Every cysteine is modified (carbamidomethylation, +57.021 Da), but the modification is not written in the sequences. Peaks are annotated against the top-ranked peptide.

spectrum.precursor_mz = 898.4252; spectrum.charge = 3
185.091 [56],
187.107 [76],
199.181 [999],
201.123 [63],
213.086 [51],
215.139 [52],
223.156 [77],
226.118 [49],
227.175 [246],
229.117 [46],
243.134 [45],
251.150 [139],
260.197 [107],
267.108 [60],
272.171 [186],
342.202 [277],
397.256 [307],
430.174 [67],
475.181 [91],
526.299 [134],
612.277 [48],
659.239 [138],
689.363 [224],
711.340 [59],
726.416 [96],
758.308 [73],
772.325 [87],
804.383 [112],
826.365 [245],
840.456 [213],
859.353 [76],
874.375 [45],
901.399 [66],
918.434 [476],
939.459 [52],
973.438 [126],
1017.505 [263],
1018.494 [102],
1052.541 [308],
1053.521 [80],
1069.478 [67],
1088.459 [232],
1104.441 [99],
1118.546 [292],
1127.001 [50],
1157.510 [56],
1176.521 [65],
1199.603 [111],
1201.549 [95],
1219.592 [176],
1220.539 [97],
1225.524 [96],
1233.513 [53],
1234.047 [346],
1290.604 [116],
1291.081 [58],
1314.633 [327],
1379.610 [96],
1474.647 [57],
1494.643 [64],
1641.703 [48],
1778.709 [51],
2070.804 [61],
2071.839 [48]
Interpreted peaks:
260.20  y2 +IK
397.26  y3 +H
526.30  y4 +E
689.36  y5 +Y
804.38  y6 +D
918.43  y7 +N
1017.51  y8 +V
1118.55  y9 +T
1219.59  y10 +T
1379.61  y11 +C
1494.64  y12 +D
1641.70  y13 +F
1127.00  y18 2+
1176.52  y19 2+ +V
1234.05  y20 2+ +D
1290.60  y21 2+ +I
227.18  b2 +II
342.20  b3 +D
726.42  b6 +VER
840.46  b7 +N
1052.54  b9 +PD
1199.60  b10 +F
1314.63  b11 +D
1474.65  b12 +C
901.40  y7-NH3
1225.52  y20-NH3 2+
199.18  a2
185.09  internal-PD-CO
201.12  internal-TV
213.09  internal-PD
223.16  internal-HI-CO
229.12  internal-ID
251.15  internal-HI
267.11  internal-EH
430.17  internal-YEH
475.18  internal-PDFD
Top hit: IIDVERNPDFDCTTVNDYEHIK
Assignment confidence: near certain, 99%
Monoisotopic mass: 2692.2439 Da; Mass error: +3.7 ppm; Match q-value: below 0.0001; Source protein: Slit-like 3 protein (CELE_Y53H1B.2, G5EDV7); Organism: Caenorhabditis elegans; Neutral mass: 2692.254 Da

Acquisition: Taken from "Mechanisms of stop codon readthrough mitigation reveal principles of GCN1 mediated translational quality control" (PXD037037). Species listed for the study: Caenorhabditis elegans and Homo sapiens. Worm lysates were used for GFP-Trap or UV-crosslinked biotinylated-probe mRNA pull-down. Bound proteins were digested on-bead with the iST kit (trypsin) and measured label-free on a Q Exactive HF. The proteins had been digested by trypsin. The peptide ions were fragmented by HCD; the mass spectrometer was Q Exactive HF.